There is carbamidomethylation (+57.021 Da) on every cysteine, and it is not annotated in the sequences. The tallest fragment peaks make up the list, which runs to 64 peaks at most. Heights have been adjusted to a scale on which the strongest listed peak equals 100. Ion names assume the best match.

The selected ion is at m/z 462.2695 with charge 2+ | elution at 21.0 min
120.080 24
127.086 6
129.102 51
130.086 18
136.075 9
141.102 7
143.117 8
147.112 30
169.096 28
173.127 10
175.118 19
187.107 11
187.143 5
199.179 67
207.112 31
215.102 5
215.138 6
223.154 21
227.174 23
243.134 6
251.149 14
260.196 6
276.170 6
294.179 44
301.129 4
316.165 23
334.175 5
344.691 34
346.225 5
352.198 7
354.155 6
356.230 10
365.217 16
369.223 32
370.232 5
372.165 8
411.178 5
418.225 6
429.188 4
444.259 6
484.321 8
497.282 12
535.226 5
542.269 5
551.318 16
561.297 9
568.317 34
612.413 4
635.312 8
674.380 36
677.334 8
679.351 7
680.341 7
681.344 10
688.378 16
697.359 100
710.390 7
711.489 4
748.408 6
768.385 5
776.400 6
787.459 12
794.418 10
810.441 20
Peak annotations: y1 +R at 175.118; y3 +PP at 369.223; y4 +Q at 497.282; y5 +A at 568.317; y6 +E at 697.359; y7 +L at 810.441; b2 +LL at 227.174; y3-NH3 at 352.198; y6-H2O at 679.351; a2 at 199.179
Proposed peptides:
  LLEAQPPR (confidence 0.99)
Modified residues: none; Molecular formula: C41H70N12O12; Calculated monoisotopic mass: 922.5236 Da; Bonds covered: 6 of 7; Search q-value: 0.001; Species: Caenorhabditis elegans; Measured neutral mass: 922.524 Da; Order not shown by the fragments: none

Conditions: Species of origin: Caenorhabditis elegans. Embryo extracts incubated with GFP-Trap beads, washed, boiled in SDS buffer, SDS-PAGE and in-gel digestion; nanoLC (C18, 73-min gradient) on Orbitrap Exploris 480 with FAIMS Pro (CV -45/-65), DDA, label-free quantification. Experimental condition: material: embryos; treatment: heat stress (26 °C); extract: GFP-Trap immunoprecipitation. The protease here was trypsin. The measurements used Orbitrap Exploris 480 as the mass spectrometer and HCD for fragmentation.